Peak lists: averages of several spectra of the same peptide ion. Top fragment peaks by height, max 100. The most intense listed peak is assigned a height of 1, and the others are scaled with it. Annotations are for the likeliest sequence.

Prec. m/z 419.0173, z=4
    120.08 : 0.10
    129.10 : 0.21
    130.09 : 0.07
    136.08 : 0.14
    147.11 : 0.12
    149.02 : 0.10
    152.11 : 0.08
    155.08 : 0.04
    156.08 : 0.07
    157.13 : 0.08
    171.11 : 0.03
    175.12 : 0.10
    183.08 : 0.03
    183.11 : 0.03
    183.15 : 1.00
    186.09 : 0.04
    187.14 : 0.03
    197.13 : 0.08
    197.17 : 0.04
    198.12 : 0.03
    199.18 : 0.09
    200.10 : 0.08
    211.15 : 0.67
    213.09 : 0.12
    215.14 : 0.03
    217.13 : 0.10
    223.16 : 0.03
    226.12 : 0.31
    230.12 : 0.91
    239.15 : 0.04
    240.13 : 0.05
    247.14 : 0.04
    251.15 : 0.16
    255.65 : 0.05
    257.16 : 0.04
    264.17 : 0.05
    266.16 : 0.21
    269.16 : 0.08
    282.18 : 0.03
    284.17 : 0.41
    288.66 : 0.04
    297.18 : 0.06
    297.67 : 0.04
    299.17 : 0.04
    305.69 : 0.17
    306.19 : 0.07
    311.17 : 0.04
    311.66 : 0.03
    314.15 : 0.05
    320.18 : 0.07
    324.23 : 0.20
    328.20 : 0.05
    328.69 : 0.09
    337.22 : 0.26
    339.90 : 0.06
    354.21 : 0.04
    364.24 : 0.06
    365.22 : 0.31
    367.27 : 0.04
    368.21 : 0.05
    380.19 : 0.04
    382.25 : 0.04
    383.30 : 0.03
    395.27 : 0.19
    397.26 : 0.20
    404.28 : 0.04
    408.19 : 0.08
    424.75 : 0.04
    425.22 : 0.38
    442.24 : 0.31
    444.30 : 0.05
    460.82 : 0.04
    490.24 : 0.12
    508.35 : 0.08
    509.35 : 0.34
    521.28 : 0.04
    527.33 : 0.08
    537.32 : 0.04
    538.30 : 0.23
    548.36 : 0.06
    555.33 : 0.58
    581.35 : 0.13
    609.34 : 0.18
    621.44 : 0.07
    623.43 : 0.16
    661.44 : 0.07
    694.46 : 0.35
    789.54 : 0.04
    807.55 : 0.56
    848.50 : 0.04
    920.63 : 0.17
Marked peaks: {"y1 +K": 147.11, "y2 +H": 284.17, "y3 +L": 397.26, "y5 +IL": 623.43, "y6 +A": 694.46, "y7 +L": 807.55, "y7 2+": 404.28, "y8 +L": 920.63, "y8 2+": 460.82, "y9 2+ +P": 509.35, "y9 3+": 339.90, "y12 4+ +NLT": 337.22, "b2 +KQ": 257.16, "b3 +A": 328.20, "b4 +N": 442.24, "b5 +L": 555.33, "b6 2+ +T": 328.69, "y1-H2O": 129.10, "y1-NH3": 130.09, "y2-H2O": 266.16, "b2-H2O": 239.15, "b2-NH3": 240.13, "b2-H2O 2+": 120.08, "b3-NH3": 311.17, "b4-NH3": 425.22, "b5-H2O": 537.32, "b5-NH3": 538.30, "b5-H2O 2+": 269.16, "b6-NH3 2+": 320.18, "b7-H2O 2+": 368.21, "b8-H2O": 848.50, "b8-H2O 2+": 424.75, "a5": 527.33, "internal-ANL": 299.17, "internal-QAN": 314.15, "internal-PLL": 324.23, "internal-LLH": 364.24, "internal-PLLA": 395.27, "internal-PLLAI": 508.35, "internal-PLLAIL": 621.44}
What it could be:
- KQANLTPLLAILLHK, firm, 99%
Modifications: none; Chemical formula: C78H137N21O19; Cleavages seen: 12 of 14; Source protein: Uncharacterized protein YbiB (ybiB, P30177); Protein positions: 93-107; Species: Escherichia coli

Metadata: Organism(s): Escherichia coli. Peptide fragmentation: HCD.